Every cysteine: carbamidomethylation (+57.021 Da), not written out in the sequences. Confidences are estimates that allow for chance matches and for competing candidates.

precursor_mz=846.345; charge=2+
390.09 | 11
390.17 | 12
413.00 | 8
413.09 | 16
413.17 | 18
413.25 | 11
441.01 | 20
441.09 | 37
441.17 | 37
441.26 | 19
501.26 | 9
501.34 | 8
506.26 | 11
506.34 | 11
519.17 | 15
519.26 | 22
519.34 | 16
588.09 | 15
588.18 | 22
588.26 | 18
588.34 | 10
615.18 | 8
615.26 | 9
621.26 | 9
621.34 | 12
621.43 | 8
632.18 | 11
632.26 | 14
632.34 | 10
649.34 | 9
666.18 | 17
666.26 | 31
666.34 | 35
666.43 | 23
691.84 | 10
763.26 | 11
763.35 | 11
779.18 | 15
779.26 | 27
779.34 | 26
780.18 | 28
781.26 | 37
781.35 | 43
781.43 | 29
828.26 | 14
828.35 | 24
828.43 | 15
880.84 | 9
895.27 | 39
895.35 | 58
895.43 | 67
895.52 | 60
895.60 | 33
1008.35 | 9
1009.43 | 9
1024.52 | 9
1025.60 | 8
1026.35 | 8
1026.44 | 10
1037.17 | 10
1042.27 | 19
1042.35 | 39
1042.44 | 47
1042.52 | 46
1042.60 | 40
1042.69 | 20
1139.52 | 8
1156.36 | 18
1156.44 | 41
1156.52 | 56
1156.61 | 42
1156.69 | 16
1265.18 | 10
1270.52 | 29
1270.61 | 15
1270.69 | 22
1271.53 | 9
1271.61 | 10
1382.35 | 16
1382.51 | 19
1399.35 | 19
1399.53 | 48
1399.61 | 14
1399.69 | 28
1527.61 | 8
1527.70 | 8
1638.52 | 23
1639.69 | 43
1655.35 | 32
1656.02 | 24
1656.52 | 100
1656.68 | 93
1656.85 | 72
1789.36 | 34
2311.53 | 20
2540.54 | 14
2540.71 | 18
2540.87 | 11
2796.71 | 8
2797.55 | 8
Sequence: EYENNFNDFENEK 0.99
Modifications: none
Theoretical neutral mass: 1690.6747 Da
Neutral mass: 1690.675 Da
What each peak is:
mz,ion
390.17,y3
519.34,y4
666.34,y5
781.35,y6
895.43,y7
1042.44,y8
1156.52,y9
1270.52,y10
1399.53,y11
1026.44,b8
501.26,y4-18
649.34,y5-17
763.26,y6-18
1024.52,y8-18
1139.52,y9-17
1382.51,y11-17
632.26,b5-18
779.26,b6-18
780.18,b6-17
1008.35,b8-18
1009.43,b8-17
1527.70,b12-18

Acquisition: The study covers Mycoplasmoides genitalium G37 and Mycoplasma mycoides subsp. capri str. GM12. Sample conditions: strain: JCVI-Syn3A; material: membrane-enriched cell fraction; genotype: synthetic minimal genome; medium: SP4 medium with 3 mg/mL maltose; time: stationary phase; extract: trypsin/Lys-C digest, C18 cleanup. The digest was prepared with trypsin. Acquisition was done on LTQ Orbitrap Velos Pro. The fragment scans are low resolution (about ±0.5 m/z).